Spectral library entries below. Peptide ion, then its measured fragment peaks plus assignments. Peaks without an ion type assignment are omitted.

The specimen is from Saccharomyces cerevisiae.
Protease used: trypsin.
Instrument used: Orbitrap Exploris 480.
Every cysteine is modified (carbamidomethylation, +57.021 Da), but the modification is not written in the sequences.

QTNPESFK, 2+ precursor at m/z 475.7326
	101.07 = 14 a1
	101.11 = 3 imm K
	120.08 = 23 imm F
	129.10 = 27 y1-H2O
	130.09 = 15 y1-NH3
	147.11 = 36 y1
	199.11 = 5 internal PE-CO
	202.12 = 7 a2
	212.10 = 22 b2-H2O
	213.09 = 10 b2-NH3
	227.10 = 11 internal PE
	230.11 = 8 b2
	294.18 = 16 y2
	296.12 = 5 internal PES-H2O
	304.16 = 26 y5 2+
	314.14 = 13 internal PES
	326.14 = 17 b3-H2O
	327.13 = 3 b3-NH3
	344.15 = 18 b3
	381.21 = 33 y3
	461.20 = 4 internal PESF
	466.73 = 53 prec-H2O 2+
	492.25 = 11 y4-H2O
	510.26 = 13 y4
	552.24 = 9 b5-H2O
	589.30 = 5 y5-H2O
	607.31 = 100 y5
	639.27 = 8 b6-H2O
	704.33 = 7 y6-NH3
	721.35 = 24 y6
	822.40 = 13 y7
Assignment confidence: secure

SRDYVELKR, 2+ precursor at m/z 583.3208
	175.12 = 98 y1
	227.11 = 20 b2-NH3
	359.17 = 21 b3
	416.30 = 21 y3
	545.33 = 22 y4
	574.81 = 91 prec-NH3 2+
	750.35 = 53 b6
	807.48 = 23 y6
	863.44 = 20 b7
	922.50 = 46 y7
	991.52 = 100 b8
Assignment confidence: secure